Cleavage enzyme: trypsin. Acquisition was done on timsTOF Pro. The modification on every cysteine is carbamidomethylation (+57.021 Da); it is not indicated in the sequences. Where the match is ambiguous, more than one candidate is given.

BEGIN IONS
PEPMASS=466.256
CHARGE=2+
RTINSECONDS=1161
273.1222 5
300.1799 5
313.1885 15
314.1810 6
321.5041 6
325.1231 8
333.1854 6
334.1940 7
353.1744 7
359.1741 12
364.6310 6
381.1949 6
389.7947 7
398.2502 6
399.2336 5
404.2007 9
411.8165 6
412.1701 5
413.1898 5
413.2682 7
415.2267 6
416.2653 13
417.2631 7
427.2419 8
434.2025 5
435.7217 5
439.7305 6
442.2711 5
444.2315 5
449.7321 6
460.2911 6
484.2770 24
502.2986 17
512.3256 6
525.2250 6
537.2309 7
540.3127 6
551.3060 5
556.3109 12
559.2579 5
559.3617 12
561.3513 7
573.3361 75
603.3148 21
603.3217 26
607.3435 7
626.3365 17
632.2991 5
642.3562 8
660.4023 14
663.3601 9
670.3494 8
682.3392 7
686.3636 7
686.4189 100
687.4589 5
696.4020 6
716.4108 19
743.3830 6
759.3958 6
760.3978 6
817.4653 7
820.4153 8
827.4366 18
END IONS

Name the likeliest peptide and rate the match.
  NMLAQVQK [secure]

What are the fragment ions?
{"y4": 502.30, "y5": 573.34, "y6": 686.42, "y7": 817.47, "b3": 359.17, "y5-NH3": 556.31, "b4-NH3": 413.19, "int(LAQ)": 313.19}

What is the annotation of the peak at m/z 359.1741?
Ion b3 is the peak at m/z 359.1741: the first 3 residues (NML), charge 1+.